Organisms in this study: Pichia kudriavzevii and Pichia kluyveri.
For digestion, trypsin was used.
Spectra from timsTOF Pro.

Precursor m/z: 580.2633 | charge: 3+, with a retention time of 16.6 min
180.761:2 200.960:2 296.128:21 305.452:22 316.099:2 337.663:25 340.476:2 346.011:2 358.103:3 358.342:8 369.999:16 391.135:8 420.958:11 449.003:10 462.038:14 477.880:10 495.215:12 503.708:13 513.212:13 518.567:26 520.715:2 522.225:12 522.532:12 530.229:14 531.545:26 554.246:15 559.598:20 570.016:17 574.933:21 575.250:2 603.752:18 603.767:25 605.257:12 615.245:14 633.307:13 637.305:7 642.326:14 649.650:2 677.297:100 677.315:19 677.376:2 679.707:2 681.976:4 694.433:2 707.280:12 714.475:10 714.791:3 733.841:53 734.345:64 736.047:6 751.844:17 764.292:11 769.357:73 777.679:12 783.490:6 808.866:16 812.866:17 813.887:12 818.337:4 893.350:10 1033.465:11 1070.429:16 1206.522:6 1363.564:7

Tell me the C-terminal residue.
Residue: lysine (K).

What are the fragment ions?
530.23 (y8²⁺) | 1206.52 (y9 +F) | 603.77 (y9²⁺) | 677.30 (y10²⁺ +F) | 733.84 (y11²⁺ +L) | 769.36 (y12²⁺ +A) | 812.87 (y13²⁺ +S) | 1363.56 (b11) | 734.35 (y11²⁺+i)

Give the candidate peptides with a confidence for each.
NSALFFEHC[Carbamidomethyl]QEQTK
Confidence: confident, 99%

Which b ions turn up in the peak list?
b11.

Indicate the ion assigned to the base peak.
Assignment for m/z 677.297: y10²⁺, i.e. the last 10 residues (FFEHCQEQTK), charge 2+.